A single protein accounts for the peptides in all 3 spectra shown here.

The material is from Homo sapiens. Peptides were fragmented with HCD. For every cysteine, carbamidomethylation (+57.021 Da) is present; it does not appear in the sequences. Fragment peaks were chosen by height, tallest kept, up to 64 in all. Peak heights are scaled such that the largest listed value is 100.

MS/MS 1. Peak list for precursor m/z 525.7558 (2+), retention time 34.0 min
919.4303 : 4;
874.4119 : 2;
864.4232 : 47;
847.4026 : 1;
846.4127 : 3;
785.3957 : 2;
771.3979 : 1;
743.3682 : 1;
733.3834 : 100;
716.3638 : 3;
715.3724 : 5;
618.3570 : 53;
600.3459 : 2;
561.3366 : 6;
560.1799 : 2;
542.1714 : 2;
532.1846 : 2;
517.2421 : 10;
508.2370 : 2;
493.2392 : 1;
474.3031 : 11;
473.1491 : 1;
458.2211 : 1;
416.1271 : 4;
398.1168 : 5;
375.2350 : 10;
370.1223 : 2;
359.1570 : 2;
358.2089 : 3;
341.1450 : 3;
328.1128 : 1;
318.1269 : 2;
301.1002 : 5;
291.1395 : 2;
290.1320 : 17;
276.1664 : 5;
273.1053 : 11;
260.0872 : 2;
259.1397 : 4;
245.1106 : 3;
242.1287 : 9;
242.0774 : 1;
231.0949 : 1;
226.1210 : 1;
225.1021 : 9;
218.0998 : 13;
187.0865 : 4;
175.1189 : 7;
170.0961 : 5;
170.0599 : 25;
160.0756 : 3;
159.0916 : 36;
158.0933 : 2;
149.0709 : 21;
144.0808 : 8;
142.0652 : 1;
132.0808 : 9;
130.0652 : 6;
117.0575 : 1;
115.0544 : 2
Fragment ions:
733.3834  y7
618.3570  y6
864.4232  y8
159.0916  imm W
290.1320  a2
474.3031  y4
517.2421  precursor-NH3^2
375.2350  y3
175.1189  y1
561.3366  y5
715.3724  y7-H2O
276.1664  y2
259.1397  y2-NH3
358.2089  y3-NH3
716.3638  y7-NH3
846.4127  y8-H2O
318.1269  b2
359.1570  int DGSV
600.3459  y6-H2O
158.0933  y1-NH3
260.0872  int DGS
242.0774  int DGS-H2O
847.4026  y8-NH3
Best candidate: WMDGSVVTR
Reliability: 99%

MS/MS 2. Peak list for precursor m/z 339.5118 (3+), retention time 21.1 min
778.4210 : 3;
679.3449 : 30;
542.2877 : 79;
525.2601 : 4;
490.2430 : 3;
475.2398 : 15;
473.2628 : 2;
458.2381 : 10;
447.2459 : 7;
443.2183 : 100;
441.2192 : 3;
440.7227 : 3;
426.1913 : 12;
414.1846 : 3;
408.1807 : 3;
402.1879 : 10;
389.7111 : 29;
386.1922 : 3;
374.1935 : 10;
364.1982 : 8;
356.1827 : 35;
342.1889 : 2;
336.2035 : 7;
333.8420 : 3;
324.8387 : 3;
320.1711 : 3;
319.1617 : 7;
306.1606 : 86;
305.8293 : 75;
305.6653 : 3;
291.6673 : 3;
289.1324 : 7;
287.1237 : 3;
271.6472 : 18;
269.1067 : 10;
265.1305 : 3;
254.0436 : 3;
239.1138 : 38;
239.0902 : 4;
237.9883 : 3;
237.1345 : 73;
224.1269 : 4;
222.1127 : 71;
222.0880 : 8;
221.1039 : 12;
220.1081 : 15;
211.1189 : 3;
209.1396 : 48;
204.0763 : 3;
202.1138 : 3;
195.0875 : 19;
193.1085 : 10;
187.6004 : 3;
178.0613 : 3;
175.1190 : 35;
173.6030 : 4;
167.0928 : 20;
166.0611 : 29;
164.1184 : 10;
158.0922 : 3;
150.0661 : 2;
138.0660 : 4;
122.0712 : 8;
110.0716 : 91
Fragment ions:
443.2183  y3
110.0716  imm H
306.1606  y2
542.2877  y4
305.8293  y7^3
237.1345  int HV
222.1127  y3^2
209.1396  int HV-CO
239.1138  b2
175.1190  y1
679.3449  y5
389.7111  y6^2
271.6472  y4^2
475.2398  b4
426.1913  y3-NH3
221.1039  b2-H2O
374.1935  int HVH
269.1067  int HM
458.2381  y7^2
289.1324  y2-NH3
447.2459  a4
336.2035  int VHV
525.2601  y4-NH3
778.4210  y6
211.1189  a2
320.1711  b3-H2O
158.0922  y1-NH3
473.2628  int HVHV
Best candidate: THVHVHMR
Reliability: 99%

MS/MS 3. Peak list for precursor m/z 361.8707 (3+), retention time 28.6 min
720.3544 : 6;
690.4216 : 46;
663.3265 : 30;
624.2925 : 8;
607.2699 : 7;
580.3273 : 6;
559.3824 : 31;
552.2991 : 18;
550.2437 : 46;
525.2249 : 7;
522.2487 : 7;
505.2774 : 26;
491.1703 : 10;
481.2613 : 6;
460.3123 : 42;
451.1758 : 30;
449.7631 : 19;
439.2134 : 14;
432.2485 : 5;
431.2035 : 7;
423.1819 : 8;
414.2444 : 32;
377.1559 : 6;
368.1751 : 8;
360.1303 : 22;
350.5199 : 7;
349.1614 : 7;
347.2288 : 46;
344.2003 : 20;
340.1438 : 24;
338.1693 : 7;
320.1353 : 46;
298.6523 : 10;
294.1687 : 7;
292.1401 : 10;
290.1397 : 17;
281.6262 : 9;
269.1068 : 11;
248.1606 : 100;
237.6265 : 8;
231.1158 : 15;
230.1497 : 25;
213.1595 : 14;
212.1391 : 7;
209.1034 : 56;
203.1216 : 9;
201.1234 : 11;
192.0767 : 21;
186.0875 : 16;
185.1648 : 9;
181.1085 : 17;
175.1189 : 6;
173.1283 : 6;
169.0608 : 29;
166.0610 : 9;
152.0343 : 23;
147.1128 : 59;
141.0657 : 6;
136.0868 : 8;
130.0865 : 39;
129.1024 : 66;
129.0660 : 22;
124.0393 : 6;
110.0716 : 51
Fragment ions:
248.1606  y2
129.1024  y1-H2O
147.1128  y1
209.1034  int AH
110.0716  imm H
690.4216  y6
347.2288  y3
460.3123  y4
130.0865  y1-NH3
414.2444  y7^2
559.3824  y5
169.0608  b2-NH3
505.2774  y9-NH3^2
230.1497  y2-H2O
340.1438  int AHM
344.2003  int MVL
449.7631  y8^2
181.1085  int AH-CO
186.0875  b2
231.1158  int MV
439.2134  int AHMV
213.1595  int VL
201.1234  int VT
269.1068  int HM
185.1648  int VL-CO
203.1216  int MV-CO
624.2925  b6
368.1751  int HMV
607.2699  b6-NH3
525.2249  b5
481.2613  int HMVL
377.1559  b4-NH3
173.1283  int VT-CO
720.3544  b7-NH3
Best candidate: GQAHMVLVTK
Reliability: 99%

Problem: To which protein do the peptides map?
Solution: Vitamin K-dependent protein Z (PROZ, P22891).

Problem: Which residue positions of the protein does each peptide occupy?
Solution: THVHVHMR (245-252), WMDGSVVTR (351-359), GQAHMVLVTK (378-387).

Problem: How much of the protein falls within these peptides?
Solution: 27 of 400 residues (7%).